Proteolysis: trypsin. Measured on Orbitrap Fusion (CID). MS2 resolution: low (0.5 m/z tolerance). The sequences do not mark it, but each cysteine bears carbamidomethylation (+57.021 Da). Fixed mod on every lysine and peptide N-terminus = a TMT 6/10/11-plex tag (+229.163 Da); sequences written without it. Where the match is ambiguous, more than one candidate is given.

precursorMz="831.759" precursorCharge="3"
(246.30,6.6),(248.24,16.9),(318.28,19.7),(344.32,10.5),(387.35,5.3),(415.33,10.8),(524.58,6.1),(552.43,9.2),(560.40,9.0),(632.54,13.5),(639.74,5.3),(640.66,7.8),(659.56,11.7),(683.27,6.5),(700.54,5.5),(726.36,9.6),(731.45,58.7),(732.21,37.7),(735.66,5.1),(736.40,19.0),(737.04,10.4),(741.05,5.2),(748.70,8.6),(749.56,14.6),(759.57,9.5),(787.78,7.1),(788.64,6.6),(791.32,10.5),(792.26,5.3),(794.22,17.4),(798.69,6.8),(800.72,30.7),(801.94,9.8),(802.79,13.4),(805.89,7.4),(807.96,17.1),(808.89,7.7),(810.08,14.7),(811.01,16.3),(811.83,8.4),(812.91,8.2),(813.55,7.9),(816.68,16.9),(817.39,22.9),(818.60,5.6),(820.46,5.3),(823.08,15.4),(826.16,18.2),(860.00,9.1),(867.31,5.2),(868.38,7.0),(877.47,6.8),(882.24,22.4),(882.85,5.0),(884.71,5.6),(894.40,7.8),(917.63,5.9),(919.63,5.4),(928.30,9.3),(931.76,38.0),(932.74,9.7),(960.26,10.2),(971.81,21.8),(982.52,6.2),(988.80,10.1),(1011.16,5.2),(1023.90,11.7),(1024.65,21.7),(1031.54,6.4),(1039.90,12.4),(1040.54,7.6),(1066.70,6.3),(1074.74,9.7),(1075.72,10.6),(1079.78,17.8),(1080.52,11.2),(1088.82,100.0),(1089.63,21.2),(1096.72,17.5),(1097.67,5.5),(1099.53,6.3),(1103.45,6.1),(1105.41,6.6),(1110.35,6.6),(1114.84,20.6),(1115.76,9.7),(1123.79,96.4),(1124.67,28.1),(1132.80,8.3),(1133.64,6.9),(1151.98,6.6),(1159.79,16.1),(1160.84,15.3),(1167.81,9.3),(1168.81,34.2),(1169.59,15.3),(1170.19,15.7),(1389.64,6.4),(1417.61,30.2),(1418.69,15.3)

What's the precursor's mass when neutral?
In daltons, 2492.255, from (m/z − 1.00728) × 3.

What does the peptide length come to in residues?
18 amino acid residues.

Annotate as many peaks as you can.
- y12 2+, 817.39
- b1 +N, 344.32
- b3 +TD, 560.40
- b5 +QA, 759.57
- b8 +TMP, 1088.82
- b10 2+ +DN, 659.56
- b15 2+, 1023.90
- b16 2+ +L, 1080.52
- b12-H2O 2+, 736.40
- a5, 731.45
- y7 or y17 2+, 1075.72
- b8 iso1, 1089.63

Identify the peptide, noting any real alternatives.
* NTDQATMPDNTAAQKLCR | 90%

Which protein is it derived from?
Myosin-14 (Myh14, Q6URW6), residues 389 to 406.

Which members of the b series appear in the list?
b1, b3, b5, b8, b10, b15 and b16.

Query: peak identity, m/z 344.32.
The peak at m/z 344.32 is the ion b1, which here means the first residue (N), charge 1+.

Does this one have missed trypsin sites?
1 found, after K15.